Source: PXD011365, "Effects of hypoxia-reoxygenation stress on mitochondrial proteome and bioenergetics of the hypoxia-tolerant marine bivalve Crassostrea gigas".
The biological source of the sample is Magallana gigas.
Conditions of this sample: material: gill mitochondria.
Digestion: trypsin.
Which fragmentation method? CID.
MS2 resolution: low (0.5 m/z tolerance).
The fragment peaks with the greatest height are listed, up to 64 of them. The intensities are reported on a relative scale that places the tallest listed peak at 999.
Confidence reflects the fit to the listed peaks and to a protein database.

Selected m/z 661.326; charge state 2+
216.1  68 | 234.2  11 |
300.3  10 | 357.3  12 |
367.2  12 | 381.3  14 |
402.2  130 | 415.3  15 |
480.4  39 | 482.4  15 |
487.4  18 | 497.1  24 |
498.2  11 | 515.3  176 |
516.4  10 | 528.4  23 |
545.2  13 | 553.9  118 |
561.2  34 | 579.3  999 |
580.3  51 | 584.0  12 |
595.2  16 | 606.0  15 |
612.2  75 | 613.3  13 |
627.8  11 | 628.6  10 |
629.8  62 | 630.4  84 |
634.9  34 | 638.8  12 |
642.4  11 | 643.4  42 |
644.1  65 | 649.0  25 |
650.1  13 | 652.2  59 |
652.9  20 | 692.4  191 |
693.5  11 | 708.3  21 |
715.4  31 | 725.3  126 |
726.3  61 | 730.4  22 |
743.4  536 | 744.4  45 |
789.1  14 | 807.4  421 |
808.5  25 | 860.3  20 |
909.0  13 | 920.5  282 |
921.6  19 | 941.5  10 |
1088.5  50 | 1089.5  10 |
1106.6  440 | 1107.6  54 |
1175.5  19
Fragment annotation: 579.3 is y5; 692.4 is y6 +I; 807.4 is y7 +D; 920.5 is y8 +L; 1106.6 is y9 +W; 553.9 is y9++; 216.1 is b2 +SQ; 402.2 is b3 +W; 515.3 is b4 +L; 630.4 is b5 +D; 743.4 is b6 +I; 941.5 is b8 +PT; 561.2 is y5-H2O; 497.1 is b4-H2O; 612.2 is b5-H2O; 725.3 is b6-H2O; 715.4 is a6; 516.4 is b4 isotope; 580.3 is y5 isotope; 693.5 is y6 isotope; 744.4 is b6 isotope; 808.5 is y7 isotope; 921.6 is y8 isotope; 1107.6 is y9 isotope
Plausible peptides:
1) SQWLDIPTM(+15.99)SK (0.99)
Mods: oxidation on M9
Elemental formula: C58H92N14O19S
Monoisotopic mass: 1320.6384 Da
Matched intensity: 83%
From protein: Branched-chain-amino-acid aminotransferase (A0A8W8N8Y6)
Neutral mass: 1320.637 Da
Order not shown by the fragments: S1-Q2, P7-T8, M9-K11